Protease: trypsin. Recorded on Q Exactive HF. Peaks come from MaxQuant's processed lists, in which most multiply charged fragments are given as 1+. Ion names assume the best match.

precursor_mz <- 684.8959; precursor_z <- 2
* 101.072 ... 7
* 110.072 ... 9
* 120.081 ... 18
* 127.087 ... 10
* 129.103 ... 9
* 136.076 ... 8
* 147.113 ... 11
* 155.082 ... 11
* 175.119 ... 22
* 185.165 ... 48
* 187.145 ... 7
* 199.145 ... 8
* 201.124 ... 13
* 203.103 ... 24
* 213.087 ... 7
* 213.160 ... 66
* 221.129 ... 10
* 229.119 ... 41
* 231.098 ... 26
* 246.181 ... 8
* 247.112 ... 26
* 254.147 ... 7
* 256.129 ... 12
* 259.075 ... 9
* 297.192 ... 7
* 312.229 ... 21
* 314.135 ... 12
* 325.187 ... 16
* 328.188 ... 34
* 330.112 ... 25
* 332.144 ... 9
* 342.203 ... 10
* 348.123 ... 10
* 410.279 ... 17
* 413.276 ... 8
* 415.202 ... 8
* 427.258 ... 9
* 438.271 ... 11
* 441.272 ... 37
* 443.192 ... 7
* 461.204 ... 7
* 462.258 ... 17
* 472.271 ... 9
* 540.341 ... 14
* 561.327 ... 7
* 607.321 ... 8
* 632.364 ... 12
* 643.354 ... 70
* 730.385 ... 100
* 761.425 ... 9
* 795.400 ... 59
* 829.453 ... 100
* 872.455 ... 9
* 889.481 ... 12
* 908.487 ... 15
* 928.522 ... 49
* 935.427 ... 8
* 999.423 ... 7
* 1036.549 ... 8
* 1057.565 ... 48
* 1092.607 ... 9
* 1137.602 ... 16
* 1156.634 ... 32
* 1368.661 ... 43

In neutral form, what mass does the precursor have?
In daltons, 1367.777, from (m/z − 1.00728) × 2.

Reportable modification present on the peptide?
None to report.

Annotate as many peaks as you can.
y1+ +R = 175.119, y6+ = 643.354, y7+ +S = 730.385, y8+ +V = 829.453, y9+ +V = 928.522, y10+ +E = 1057.565, y11+ +V = 1156.634, b2+ +LV = 213.160, b3+ +V = 312.229, b4+ +E = 441.272, b5+ +V = 540.341, a2+ = 185.165, a4+ = 413.276, internal PG-CO = 127.087, internal PG = 155.082, internal VV = 199.145, internal VE-CO = 201.124, internal VE = 229.119, internal VVE = 328.188, internal VVEV = 427.258, immonium Q = 101.072

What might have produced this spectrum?
LVVEVVSPGSQVR
Chance of being right: 99%

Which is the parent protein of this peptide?
Putative restriction endonuclease domain-containing protein (SRIMR7_21880, A0ABY3Z3B2), residues 116 to 128.

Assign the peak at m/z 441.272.
The ion b4+ gives the peak at m/z 441.272; it corresponds to the first 4 residues (LVVE), charge 1+.